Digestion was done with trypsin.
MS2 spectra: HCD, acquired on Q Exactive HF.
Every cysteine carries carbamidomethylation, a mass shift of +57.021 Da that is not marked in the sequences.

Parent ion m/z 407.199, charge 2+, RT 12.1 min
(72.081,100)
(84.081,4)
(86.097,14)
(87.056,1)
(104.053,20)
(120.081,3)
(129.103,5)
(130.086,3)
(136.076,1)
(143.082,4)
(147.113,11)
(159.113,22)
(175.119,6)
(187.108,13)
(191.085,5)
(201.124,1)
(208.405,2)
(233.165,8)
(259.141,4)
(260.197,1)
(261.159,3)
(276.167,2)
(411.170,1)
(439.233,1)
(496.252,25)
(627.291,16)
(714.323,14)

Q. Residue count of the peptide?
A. Residues: 7.

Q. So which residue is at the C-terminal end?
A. Arginine, written R.

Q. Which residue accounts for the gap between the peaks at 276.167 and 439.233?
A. Between the peaks lies a gap of 163.066, matching tyrosine (Y), for which the residue mass is 163.063.

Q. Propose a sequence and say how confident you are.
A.
- VSMGYTR [firm]

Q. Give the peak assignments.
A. {"72.08": "imm V", "104.05": "imm M", "136.08": "imm Y", "159.11": "a2+", "175.12": "y1+", "187.11": "b2+", "259.14": "y2-NH3+", "276.17": "y2+", "439.23": "y3+", "496.25": "y4+", "627.29": "y5+", "714.32": "y6+"}